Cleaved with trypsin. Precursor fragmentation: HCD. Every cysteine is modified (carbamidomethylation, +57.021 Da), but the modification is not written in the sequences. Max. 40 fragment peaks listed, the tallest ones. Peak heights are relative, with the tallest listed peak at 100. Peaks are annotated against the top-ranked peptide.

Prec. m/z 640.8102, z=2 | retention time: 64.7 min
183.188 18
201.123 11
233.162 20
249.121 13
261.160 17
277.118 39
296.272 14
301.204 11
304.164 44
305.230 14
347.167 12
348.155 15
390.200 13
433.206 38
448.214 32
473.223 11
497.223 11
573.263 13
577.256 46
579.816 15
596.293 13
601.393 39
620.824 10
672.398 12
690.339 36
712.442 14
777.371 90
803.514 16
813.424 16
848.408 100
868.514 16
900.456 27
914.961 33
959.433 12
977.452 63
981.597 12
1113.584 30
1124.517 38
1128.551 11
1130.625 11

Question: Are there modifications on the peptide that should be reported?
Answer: Yes, record carbamylation on the N-terminus.

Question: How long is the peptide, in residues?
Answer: Residues: 11.

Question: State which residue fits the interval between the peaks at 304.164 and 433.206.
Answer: The spacing of 129.042 matches glutamate (E), whose residue mass is 129.043.

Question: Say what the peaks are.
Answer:
201.123  int. SI
249.121  int. FE-CO
277.118  int. FE
304.164  b_2
347.167  y_3
348.155  int. FEA
433.206  b_3
448.214  y_4
573.263  b_5-H2O
577.256  y_5
690.339  y_6
777.371  y_7
848.408  y_8
959.433  y_9-H2O
977.452  y_9
1124.517  y_10

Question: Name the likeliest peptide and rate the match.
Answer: [Carbamyl]-LFEASIETGDR (99%)